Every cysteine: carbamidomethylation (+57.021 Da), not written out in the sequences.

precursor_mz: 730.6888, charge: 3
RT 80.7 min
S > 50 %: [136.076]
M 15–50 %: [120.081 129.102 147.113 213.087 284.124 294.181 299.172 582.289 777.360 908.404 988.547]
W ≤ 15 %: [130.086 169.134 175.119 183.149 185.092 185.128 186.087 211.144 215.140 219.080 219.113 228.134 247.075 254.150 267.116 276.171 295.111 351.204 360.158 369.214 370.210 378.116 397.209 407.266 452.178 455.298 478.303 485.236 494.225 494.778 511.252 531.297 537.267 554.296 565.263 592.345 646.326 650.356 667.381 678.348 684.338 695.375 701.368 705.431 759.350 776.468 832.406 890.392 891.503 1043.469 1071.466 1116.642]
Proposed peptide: KGTLMDMMYMPDALNAIFK (near certain)
Theoretical neutral mass: 2189.0393 Da; Matched intensity: 81%; Backbone bonds with an ion: 14 of 18; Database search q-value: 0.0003; Protein match: NAD-dependent epimerase/dehydratase domain-containing protein (TDE_2401, Q73JL7); Location: 208-226
Explained peaks:
- 147.113: y1
- 294.181: y2
- 407.266: y3
- 478.303: y4
- 592.345: y5
- 705.431: y6
- 776.468: y7
- 891.503: y8
- 988.547: y9
- 494.778: y9++
- 531.297: b5
- 646.326: b6
- 777.360: b7
- 908.404: b8
- 1071.466: b9
- 129.102: y1-H2O
- 130.086: y1-NH3
- 276.171: y2-H2O
- 759.350: b7-H2O
- 890.392: b8-H2O
- 1043.469: a9
- 185.092: int. PD-CO
- 185.128: int. AL
- 186.087: int. NA
- 213.087: int. PD
- 215.140: int. TL
- 219.080: int. MD-CO
- 228.134: int. LN
- 247.075: int. MD
- 267.116: int. MY-CO
- 284.124: int. PDA
- 295.111: int. MY
- 299.172: int. ALN
- 360.158: int. LMD
- 370.210: int. ALNA
- 378.116: int. MDM
- 397.209: int. PDAL
- 511.252: int. PDALN
- 582.289: int. PDALNA
- 120.081: Imm-F
- 136.076: Imm-Y

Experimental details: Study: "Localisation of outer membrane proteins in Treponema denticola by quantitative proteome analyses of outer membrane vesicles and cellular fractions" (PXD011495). Sample organism: Treponema denticola ATCC 35405. The sample: strain: ATCC 35405. The peptides result from digestion with trypsin. MS instrument: Q Exactive | fragmentation: HCD.